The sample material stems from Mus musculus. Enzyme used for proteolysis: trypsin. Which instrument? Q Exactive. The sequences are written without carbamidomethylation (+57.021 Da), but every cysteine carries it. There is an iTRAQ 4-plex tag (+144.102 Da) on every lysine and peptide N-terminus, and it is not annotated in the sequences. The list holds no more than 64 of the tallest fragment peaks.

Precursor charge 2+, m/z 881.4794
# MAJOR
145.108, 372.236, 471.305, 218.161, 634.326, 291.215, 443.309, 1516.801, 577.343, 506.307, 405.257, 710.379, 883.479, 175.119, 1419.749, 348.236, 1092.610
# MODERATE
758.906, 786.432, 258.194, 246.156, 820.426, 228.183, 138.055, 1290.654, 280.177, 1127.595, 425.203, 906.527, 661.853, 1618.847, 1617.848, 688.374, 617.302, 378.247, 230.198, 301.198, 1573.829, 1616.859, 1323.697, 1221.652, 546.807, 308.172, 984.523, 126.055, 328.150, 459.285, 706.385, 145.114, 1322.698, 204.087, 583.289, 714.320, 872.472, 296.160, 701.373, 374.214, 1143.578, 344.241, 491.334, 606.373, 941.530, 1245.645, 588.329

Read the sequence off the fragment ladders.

A neutral mass of 1760.944 Da follows from the precursor at m/z 881.4794 with charge 2+.

The y ladder begins at 19.018 (water plus a proton) and is read from the C-terminus:
y1 175.119: +156.101 = R
y3 374.214: +199.095 = a gap consistent with A + Q
y5 634.326: +260.112 = a gap consistent with L/I + M(+15.99), or P + Y
y6 906.527: +272.201 = K(+144.10)
y7 1092.610: +186.083 = W
y8 1221.652: +129.042 = E
y9 1322.698: +101.046 = T
y10 1419.749: +97.051 = P
y11 1516.801: +97.052 = P
From: last y ion; to: whole peptide (MH+); difference: 245.15 = T with the terminal +144.10

Sequence with mass gaps: TPPTEWK(260.112 Da)(199.095 Da)R.

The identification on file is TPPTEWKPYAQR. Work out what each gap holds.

260.112 Da is PY, whose residues add up to 260.116.
199.095 Da is AQ, whose residues add up to 199.096.
The peptide's calculated mass is 1760.945 Da.

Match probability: 99%
Peak annotations: 145.108 (tag ion) | 175.119 (y1) | 218.161 (a1) | 246.156 (b1) | 296.160 (int. PPT) | 328.150 (int. PTE) | 374.214 (y3) | 425.203 (int. PPTE) | 546.807 (y7 2+) | 588.329 (int. EWK) | 617.302 (y5-NH3) | 634.326 (y5) | 661.853 (y9 2+) | 701.373 (y10-H2O 2+) | 710.379 (y10 2+) | 758.906 (y11 2+) | 786.432 (int. PTEWK) | 872.472 (p-H2O 2+) | 883.479 (int. PPTEWK) | 906.527 (y6) | 1092.610 (y7) | 1221.652 (y8) | 1322.698 (y9) | 1323.697 (y9 iso1) | 1419.749 (y10) | 1516.801 (y11)